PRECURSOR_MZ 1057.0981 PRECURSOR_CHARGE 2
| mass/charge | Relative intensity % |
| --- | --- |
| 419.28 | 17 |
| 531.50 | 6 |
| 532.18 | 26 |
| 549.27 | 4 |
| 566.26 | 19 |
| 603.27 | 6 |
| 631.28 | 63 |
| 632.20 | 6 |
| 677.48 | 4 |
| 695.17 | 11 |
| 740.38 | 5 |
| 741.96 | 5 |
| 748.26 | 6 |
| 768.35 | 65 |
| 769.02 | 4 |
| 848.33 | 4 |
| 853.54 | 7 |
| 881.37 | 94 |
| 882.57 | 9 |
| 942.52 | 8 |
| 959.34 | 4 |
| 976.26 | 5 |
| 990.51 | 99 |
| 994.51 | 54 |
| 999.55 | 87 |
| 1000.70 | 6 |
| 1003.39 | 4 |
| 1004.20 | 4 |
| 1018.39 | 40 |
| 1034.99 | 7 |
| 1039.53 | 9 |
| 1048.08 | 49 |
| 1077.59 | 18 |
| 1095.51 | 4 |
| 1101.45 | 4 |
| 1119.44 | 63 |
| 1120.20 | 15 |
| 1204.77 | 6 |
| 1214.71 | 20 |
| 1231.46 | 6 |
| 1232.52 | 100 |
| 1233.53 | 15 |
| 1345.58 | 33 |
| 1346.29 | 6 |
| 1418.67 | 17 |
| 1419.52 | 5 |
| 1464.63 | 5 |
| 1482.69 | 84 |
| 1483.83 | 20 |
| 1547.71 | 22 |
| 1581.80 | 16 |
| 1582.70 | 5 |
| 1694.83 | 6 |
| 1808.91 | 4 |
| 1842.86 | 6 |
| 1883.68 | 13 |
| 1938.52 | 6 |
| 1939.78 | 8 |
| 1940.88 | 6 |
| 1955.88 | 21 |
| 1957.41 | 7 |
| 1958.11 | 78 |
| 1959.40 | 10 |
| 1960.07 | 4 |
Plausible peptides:
1. (tmtpro)-NLVHIITHGEEK(tmtpro)D: firm
Modifications: a TMTpro tag on the N-terminus and a TMTpro tag on K12 | Calculated mass: 2112.1824 Da | Precursor error: -0.4 ppm | Matched intensity: 74% | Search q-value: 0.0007 | Source protein: Myosin regulatory light chain 2, ventricular/cardiac muscle isoform (MYL2, P10916) | Position in protein: 154-166 | Organism: Homo sapiens | Observed mass: 2112.182 Da
Peak identities: y8 1232.52 | b12 2+ 990.51 | y5 881.37 | y10 1482.69 | b4 768.35 | y7 1119.44 | b3 631.28 | b6 994.51 | precursor-H2O 2+ 1048.08 | y6 1018.39 | y9 1345.58 | b2 532.18 | b11 1547.71 | b8-H2O 1214.71 | y10 isotope 1483.83 | y2 566.26 | b7-H2O 1077.59 | b1 419.28 | b10 1418.67 | y11 1581.80 | y8 isotope 1233.53 | y3 695.17 | y5 isotope 882.57 | a5 853.54 | a3 603.27 | y12 1694.83 | b3 isotope 632.20 | y11 isotope 1582.70 | y10 2+ 741.96 | a4 740.38 | y10-H2O 1464.63 | b10 isotope 1419.52 | b7 1095.51 | y7-H2O 1101.45 | y12 2+ 848.33 | y2-NH3 549.27

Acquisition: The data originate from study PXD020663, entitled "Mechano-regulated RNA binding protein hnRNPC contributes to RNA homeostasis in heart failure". Sampled organism(s): Homo sapiens. The study asks how extracellular matrix remodelling in heart failure changes the RNA-binding protein hnRNPC, its localisation to the sarcomeric Z-disk, and alternative splicing. The proteomics part uses hnRNPC immunoprecipitation and TMT-labelled quantitative proteomics. Enzymatic digestion was performed using trypsin. For these measurements the instrument was Orbitrap Fusion Lumos and fragmentation was done by CID. Fragment tolerance: 0.5 m/z.